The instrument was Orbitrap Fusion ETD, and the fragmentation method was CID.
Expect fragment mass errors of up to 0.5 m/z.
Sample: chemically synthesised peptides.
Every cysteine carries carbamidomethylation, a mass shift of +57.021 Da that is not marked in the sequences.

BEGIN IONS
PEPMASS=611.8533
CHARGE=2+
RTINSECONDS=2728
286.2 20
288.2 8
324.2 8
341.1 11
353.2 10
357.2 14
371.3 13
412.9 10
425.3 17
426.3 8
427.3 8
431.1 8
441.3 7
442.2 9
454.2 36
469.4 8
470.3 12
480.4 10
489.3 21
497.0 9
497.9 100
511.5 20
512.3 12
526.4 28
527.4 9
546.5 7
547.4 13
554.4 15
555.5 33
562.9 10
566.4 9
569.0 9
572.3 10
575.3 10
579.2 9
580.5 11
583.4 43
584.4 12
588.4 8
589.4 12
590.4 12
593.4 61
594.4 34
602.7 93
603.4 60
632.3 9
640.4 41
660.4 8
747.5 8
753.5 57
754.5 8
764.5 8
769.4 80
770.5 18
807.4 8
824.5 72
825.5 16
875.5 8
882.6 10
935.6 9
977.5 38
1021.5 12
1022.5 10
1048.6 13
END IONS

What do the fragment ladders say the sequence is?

For the precursor at m/z 611.8533 in charge state 2+, the neutral mass is 1221.692 Da.

y ladder from the C-terminus, baseline water + proton = 19.018:
y2 288.2: +269.2 = maybe L/I + R; order not shown
y3 425.3: +137.1 = H
y4 526.4: +101.1 = T
y5 640.4: +114.0 = N
y6 753.5: +113.1 = L/I
y7 824.5: +71.0 = A
From the final y ion to the full peptide (MH+): 398.2 = residues left unassigned

b ions read from the N-terminal end; the starting point is a proton (1.007):
b 286.2: +285.2 = maybe E + R, or V + W; order not shown
b 470.3: +184.1 = maybe A + L/I, or P + S; order not shown
b 583.4: +113.1 = L/I
b 935.6: +352.2 = residues left unassigned
b 1048.6: +113.0 = L/I
From the final b ion to the full peptide (MH+, water subtracted): 156.1 = R

b 286.2 plus y 824.5 differs from the neutral mass plus two protons by 113.0 = L/I

Together the steps give <285.2>LALNTHLR, with each open stretch written as its mass. I and L are not distinguished.

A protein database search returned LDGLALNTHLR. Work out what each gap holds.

285.2 Da is LDG, whose residues add up to 285.132.
The peptide's calculated mass is 1221.683 Da.

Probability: 0.99
Fragment assignments: 286.2 [b3], 288.2 [y2], 371.3 [a4], 412.9 [y7²⁺], 425.3 [y3], 469.4 [y8²⁺], 470.3 [b5], 497.9 [y9²⁺], 526.4 [y4], 527.4 [y4 13C], 546.5 [y10-H2O²⁺], 555.5 [y10²⁺], 583.4 [b6], 584.4 [b6 13C], 602.7 [prec-H2O²⁺], 640.4 [y5], 753.5 [y6], 754.5 [y6 13C], 807.4 [y7-NH3], 824.5 [y7], 825.5 [y7 13C], 935.6 [b9], 1048.6 [b10]